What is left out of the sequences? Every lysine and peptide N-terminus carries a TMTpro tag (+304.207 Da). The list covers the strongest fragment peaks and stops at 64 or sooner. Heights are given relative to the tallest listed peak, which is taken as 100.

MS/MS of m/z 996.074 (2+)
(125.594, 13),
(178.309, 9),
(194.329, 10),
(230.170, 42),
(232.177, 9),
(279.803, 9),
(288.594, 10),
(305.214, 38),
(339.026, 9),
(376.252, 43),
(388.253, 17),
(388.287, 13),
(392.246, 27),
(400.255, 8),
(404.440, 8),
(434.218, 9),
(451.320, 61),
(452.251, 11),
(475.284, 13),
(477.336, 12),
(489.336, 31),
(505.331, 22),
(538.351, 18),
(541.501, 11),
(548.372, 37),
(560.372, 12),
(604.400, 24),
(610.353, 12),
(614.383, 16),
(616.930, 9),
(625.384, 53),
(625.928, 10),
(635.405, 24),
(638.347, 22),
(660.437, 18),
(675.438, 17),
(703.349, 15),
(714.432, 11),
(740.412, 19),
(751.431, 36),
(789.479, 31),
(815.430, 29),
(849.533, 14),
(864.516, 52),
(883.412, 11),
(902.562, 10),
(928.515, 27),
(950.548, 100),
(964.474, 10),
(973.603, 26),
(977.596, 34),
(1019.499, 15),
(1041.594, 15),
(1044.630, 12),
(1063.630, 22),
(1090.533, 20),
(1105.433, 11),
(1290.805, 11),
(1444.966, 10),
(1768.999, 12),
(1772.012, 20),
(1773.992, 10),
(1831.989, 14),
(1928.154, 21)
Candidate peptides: {"M(ox)SYLLLPLDSSK": "99%"}
Calculated monoisotopic mass: 1990.1306 Da; Backbone bonds with an ion: 8 of 11; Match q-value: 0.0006; Protein's organism: Mus musculus; Neutral mass: 1990.133 Da; Stretches of unproven order: S2-L4, P7-L8
Annotation: 305.214: tag ion | 451.320: y1 | 452.251: b1 | 475.284: b2-CH4SO | 538.351: y2 | 625.384: y3 | 638.347: b3-CH4SO | 740.412: y4 | 751.431: b4-CH4SO | 815.430: b4 | 864.516: b5-CH4SO | 928.515: b5 | 950.548: y6 | 977.596: b6-CH4SO | 1041.594: b6 | 1063.630: y7

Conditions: The sample material stems from Mus musculus. Sample details: strain: C57BL/6J; genotype: wild type; mixed in run: ages 6, 15, 24 and 30 months. Enzyme: trypsin. Data were collected on Orbitrap Fusion Lumos.